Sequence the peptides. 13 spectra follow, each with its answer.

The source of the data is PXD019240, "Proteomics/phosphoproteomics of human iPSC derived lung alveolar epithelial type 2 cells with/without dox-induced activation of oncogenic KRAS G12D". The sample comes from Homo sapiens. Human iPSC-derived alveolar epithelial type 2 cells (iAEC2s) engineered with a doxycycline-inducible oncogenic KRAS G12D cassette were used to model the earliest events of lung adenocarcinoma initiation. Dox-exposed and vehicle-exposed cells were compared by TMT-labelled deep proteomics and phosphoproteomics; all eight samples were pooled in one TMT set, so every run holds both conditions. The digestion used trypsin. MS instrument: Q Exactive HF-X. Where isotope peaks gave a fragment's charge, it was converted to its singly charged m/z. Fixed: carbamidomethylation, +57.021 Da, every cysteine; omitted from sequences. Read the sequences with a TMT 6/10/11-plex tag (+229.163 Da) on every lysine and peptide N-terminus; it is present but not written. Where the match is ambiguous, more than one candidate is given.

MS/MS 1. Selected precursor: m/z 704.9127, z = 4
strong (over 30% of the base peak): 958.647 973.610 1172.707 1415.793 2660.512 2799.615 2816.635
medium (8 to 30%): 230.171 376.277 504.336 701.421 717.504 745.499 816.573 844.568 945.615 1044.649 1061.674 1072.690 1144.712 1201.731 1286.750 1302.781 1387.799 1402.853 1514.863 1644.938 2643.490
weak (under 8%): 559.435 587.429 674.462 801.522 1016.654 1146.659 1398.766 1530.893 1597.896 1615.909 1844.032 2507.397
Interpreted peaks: y1 +K = 376.277; y2 +Q = 504.336; y4 +PK = 958.647; y5 +N = 1072.690; y6 +E = 1201.731; y7 +T = 1302.781; y8 2+ +V = 701.421; y9 +E = 1530.893; y10 +N = 1644.938; y12 +AQ = 1844.032; b1 +K = 587.429; b2 +S = 674.462; b3 +A = 745.499; b4 +V = 844.568; b5 +E = 973.610; b6 +A = 1044.649; b7 +Q = 1172.707; b8 +N = 1286.750; b9 +E = 1415.793; b10 +V = 1514.863; b11 +T = 1615.909; b9-NH3 = 1398.766; b11-H2O = 1597.896; a1 = 559.435; a3 = 717.504; a4 = 816.573; a5 = 945.615; a6 = 1016.654; a7 = 1144.712; a9 = 1387.799; p = 2816.635; tag ion = 230.171
Proposed peptide: KSAVEAQNEVTENPKQK
Confidence in the match: near certain, 99%
Intensity explained: 83%
Taxon: Homo sapiens
Order taken from the database: P14-K15

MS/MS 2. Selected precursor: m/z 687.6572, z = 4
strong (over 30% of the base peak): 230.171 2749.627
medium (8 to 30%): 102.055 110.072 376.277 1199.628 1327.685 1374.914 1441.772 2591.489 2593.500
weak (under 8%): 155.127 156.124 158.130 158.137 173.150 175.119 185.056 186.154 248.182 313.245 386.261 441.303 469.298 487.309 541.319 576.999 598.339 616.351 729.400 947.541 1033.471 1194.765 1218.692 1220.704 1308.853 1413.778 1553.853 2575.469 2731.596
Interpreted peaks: y1 +K = 376.277; y6 = 1194.765; b4 = 947.541; b6 +HD = 1199.628; b7 +Q = 1327.685; b9 +LL = 1553.853; imm(E) = 102.055; imm(H) = 110.072; tag ion = 230.171
Proposed peptide: CKAEHDQLLLNYAKK
Confidence in the match: very likely, 90%
Intensity explained: 33%
Taxon: Homo sapiens
Order taken from the database: C1-E4, H5-D6, L10-K14

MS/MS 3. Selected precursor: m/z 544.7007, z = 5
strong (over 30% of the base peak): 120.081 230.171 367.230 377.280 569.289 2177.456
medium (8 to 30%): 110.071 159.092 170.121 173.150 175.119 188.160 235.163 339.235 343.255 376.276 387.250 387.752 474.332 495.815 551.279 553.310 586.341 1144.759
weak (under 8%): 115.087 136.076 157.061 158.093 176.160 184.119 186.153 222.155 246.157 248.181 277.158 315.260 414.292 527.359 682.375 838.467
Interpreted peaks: y1 +R = 175.119; y6 = 1144.759; b1 +H = 367.230; b1 2+ = 184.119; b3 +SD = 569.289; b4 +L = 682.375; y1-NH3 = 158.093; b3-H2O = 551.279; a1 = 339.235; imm(H) = 110.071; imm(F) = 120.081; imm(W) = 159.092; tag ion = 230.171
Proposed peptide: HSDLFSSSSPWDKGTKPR
Confidence in the match: very likely, 90%
Intensity explained: 53%
Order taken from the database: S2-D3, F5-D12, K13-P17

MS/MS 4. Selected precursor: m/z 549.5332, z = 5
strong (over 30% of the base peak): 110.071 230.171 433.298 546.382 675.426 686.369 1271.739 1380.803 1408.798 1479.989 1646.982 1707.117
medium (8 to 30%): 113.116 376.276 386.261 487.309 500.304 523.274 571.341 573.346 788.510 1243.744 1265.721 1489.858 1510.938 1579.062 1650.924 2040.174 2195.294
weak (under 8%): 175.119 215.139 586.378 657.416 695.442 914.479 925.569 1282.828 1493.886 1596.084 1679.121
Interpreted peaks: y1 +R = 175.119; b7 = 1479.989; b8 +V = 1579.062; b9 +Q = 1707.117; y4-CH4SO = 523.274; a9 = 1679.121; imm(H) = 110.071; tag ion = 230.171
Proposed peptide: LKPKPIDVQVITHHM(+15.99)QR
Confidence in the match: very likely, 90%
Intensity explained: 27%
Taxon: Homo sapiens
Order taken from the database: L1-D7, V10-Q16

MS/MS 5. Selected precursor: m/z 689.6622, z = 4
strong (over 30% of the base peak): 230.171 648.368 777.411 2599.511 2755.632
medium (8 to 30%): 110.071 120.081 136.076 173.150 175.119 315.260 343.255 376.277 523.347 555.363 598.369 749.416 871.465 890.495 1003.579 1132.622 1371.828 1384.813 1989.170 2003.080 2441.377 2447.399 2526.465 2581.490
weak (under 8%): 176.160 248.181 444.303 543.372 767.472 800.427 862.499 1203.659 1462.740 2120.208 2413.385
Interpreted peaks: y1 +K = 376.277; y2 +F = 523.347; y4 +ML = 767.472; y7 +KME = 1384.813; y14 = 2413.385; b1 +L = 343.255; b2 +T = 444.303; b3 +V = 543.372; b8 = 1371.828; b11 +KME = 1989.170; b12 +M = 2120.208; a1 = 315.260; p = 2755.632; imm(F) = 120.081; tag ion = 230.171
Proposed peptide: LTVVKQEDKMEMLFK
Confidence in the match: near certain, 99%
Intensity explained: 47%
Taxon: Homo sapiens
Order taken from the database: V4-D8, K9-E11

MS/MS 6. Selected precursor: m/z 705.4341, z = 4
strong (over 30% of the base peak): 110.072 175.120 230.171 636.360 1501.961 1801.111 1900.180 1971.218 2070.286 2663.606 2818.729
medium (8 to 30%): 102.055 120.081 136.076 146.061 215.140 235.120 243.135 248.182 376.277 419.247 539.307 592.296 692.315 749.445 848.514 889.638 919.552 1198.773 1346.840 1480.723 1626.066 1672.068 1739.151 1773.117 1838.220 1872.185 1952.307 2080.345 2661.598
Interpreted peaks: y1 +R = 175.120; y4 +HNI = 539.307; y5 +P = 636.360; y6 +L = 749.445; y7 +V = 848.514; y8 +A = 919.552; b7 = 1501.961; b9 +GL = 1672.068; b10 +E = 1801.111; b11 +V = 1900.180; b12 +A = 1971.218; b13 +V = 2070.286; a10 = 1773.117; a11 = 1872.185; p = 2818.729; internal LE-CO = 215.140; internal PH = 235.120; internal LE = 243.135; imm(E) = 102.055; imm(H) = 110.072; tag ion = 230.171
Proposed peptide: VLEKTKDGLEVAVLPHNIR
Confidence in the match: near certain, 99%
Intensity explained: 71%
Taxon: Homo sapiens
Order taken from the database: V1-D7, G8-L9, H16-I18

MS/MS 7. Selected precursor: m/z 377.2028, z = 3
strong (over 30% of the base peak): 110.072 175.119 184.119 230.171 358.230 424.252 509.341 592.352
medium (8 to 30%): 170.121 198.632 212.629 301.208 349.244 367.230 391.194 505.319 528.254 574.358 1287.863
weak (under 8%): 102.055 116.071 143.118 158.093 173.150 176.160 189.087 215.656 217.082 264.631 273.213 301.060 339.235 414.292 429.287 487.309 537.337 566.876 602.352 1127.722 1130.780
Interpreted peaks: y1 +R = 175.119; y3 +SE = 391.194; y4 +H = 528.254; y4 2+ = 264.631; b1 +A = 301.208; b2 +G = 358.230; b4 +PF = 602.352; y1-NH3 = 158.093; a1 = 273.213; a4 = 574.358; imm(E) = 102.055; imm(H) = 110.072; tag ion = 230.171
Proposed peptide: AGPFHSER
Confidence in the match: near certain, 98%
Intensity explained: 44%
Taxon: Homo sapiens
Order taken from the database: P3-F4, S6-E7

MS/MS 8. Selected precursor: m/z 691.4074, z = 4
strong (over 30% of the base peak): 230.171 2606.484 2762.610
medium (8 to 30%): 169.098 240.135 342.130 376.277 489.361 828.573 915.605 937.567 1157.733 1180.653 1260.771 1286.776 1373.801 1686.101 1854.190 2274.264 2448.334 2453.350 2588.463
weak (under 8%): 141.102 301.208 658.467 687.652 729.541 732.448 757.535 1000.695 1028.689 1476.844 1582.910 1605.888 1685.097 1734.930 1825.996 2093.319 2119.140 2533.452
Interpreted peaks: y1 +K = 376.277; y2 +L = 489.361; y4 +QD = 732.448; y7 +GNK = 1260.771; y9 +SE = 1476.844; y10 +E = 1605.888; y11 +E = 1734.930; b1 +A = 301.208; b2 +K = 658.467; b3 +V = 757.535; b4 +A = 828.573; b5 +S = 915.605; b6 +L = 1028.689; b7 +E = 1157.733; b8 +E = 1286.776; b9 +S = 1373.801; b15 = 2274.264; a3 = 729.541; a6 = 1000.695; p = 2762.610; tag ion = 230.171
Proposed peptide: AKVASLEESEGNKQDLK
Confidence in the match: near certain, 99%
Intensity explained: 49%
Taxon: Homo sapiens
Order taken from the database: G11-K13, Q14-D15

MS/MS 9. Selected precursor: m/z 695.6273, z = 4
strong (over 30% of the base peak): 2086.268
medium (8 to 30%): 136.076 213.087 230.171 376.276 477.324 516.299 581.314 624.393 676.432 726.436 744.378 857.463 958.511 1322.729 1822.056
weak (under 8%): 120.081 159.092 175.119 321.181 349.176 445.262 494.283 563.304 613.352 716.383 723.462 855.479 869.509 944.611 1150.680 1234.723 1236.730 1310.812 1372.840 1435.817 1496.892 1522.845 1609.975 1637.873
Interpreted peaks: y1 +K = 376.276; y4 +SGR = 676.432; y8 = 1150.680; y10 +GD = 1322.729; y11 +L = 1435.817; y12 +S = 1522.845; y13 +D = 1637.873; b2 +SQ = 445.262; b3 +A = 516.299; b4 +P = 613.352; b5 +L = 726.436; b6 +E = 855.479; imm(F) = 120.081; tag ion = 230.171
Proposed peptide: SQAPLESSLDSLGDVFLDSGRK
Confidence in the match: near certain, 99%
Intensity explained: 32%
Taxon: Homo sapiens
Order taken from the database: S1-Q2, S7-L9, G13-D14, V15-D18, S19-R21

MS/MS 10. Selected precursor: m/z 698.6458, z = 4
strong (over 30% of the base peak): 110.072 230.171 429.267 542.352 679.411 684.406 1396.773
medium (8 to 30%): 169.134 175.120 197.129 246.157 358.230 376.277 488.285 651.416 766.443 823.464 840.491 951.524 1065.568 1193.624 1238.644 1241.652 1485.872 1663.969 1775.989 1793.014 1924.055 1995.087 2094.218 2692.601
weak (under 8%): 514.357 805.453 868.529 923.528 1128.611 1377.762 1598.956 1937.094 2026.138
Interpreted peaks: y1 +R = 175.120; y2 +A = 246.157; y4 +LE = 488.285; y6 +PV = 684.406; y8 +AI = 868.529; y10 +EM = 1128.611; y11 +K = 1485.872; y12 +L = 1598.956; y16 = 2026.138; b1 +Q = 358.230; b2 +A = 429.267; b3 +L = 542.352; b4 +H = 679.411; b5 +S = 766.443; b6 +G = 823.464; b7 +Q = 951.524; b8 +N = 1065.568; b9 +Q = 1193.624; b11 +LK = 1663.969; b12 +E = 1793.014; b13 +M = 1924.055; b14 +A = 1995.087; b6-H2O = 805.453; b12-NH3 = 1775.989; a3 = 514.357; a4 = 651.416; a7 = 923.528; internal PV-CO = 169.134; internal PV = 197.129; imm(H) = 110.072; tag ion = 230.171
Proposed peptide: QALHSGQNQLKEMAIPVLEAR
Confidence in the match: near certain, 99%
Intensity explained: 75%
Taxon: Homo sapiens
Order taken from the database: P16-V17, L18-E19

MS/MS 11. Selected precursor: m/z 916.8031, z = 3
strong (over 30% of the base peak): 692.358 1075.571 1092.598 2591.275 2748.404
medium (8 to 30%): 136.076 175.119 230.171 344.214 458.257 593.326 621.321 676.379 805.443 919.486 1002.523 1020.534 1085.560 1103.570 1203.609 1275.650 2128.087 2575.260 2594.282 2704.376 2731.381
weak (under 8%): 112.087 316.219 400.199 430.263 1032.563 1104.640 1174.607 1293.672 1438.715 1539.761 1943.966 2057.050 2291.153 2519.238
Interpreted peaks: y1 +R = 175.119; y5 = 676.379; y8 +PYR = 1092.598; y16 = 1943.966; y17 +L = 2057.050; y18 +A = 2128.087; y19 +Y = 2291.153; b1 +N = 344.214; b2 +N = 458.257; b3 +Y = 621.321; b4 +A = 692.358; b5 +L = 805.443; b6 +N = 919.486; b7 +T = 1020.534; b10 +TAT = 1293.672; y8-NH3 = 1075.571; y12-NH3 = 1539.761; b7-H2O = 1002.523; b8-H2O = 1103.570; b9-H2O = 1174.607; b10-H2O = 1275.650; b11-H2O = 1438.715; a1 = 316.219; a2 = 430.263; a3 = 593.326; p = 2748.404; imm(R-NH3) = 112.087; imm(Y) = 136.076; tag ion = 230.171
Proposed peptide: NNYALNTTATYAEPYRPIQYR
Confidence in the match: near certain, 99%
Intensity explained: 80%
Taxon: Homo sapiens
Order taken from the database: T8-T10, Y11-E13, P14-R16, P17-Y20

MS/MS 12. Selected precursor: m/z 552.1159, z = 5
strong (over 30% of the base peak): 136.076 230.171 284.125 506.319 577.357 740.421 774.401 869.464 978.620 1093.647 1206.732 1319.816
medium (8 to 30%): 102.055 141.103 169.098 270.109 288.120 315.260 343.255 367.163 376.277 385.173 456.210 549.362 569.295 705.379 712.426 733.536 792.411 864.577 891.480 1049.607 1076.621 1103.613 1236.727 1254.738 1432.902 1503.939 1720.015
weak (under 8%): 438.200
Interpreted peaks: y1 +K = 376.277; y2 +K = 733.536; y3 +M = 864.577; y4 +N = 978.620; y5 +D = 1093.647; y6 +L = 1206.732; y7 +L = 1319.816; y8 +L = 1432.902; y9 +A = 1503.939; y11 +DT = 1720.015; b1 +L = 343.255; b2 +Y = 506.319; b3 +A = 577.357; b4 +Y = 740.421; b5 +E = 869.464; y5-NH3 = 1076.621; a1 = 315.260; a3 = 549.362; a4 = 712.426; internal PA-CO = 141.103; internal PA = 169.098; internal ADT-H2O = 270.109; internal PAD = 284.125; internal ADT = 288.120; internal PADT = 385.173; internal PADTA = 456.210; internal PADTAL = 569.295; imm(E) = 102.055; imm(Y) = 136.076; tag ion = 230.171
Proposed peptide: LYAYEPADTALLLDNMKK
Confidence in the match: near certain, 99%
Intensity explained: 87%
Taxon: Homo sapiens
Order taken from the database: P6-A7, D8-T9

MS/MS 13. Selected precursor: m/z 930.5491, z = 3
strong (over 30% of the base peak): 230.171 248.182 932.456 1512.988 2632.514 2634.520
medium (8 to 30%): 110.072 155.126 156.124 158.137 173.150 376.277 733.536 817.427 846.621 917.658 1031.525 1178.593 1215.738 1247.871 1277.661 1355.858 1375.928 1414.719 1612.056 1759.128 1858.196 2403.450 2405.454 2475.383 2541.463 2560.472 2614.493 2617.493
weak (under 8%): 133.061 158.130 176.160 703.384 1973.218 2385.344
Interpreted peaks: y1 +K = 376.277; y2 +K = 733.536; y3 +I = 846.621; y4 +A = 917.658; imm(H) = 110.072; tag ion = 230.171
Proposed peptide: NDTKEDVFVHQTAIKK
Confidence in the match: very likely, 90%
Intensity explained: 20%
Order taken from the database: N1-T12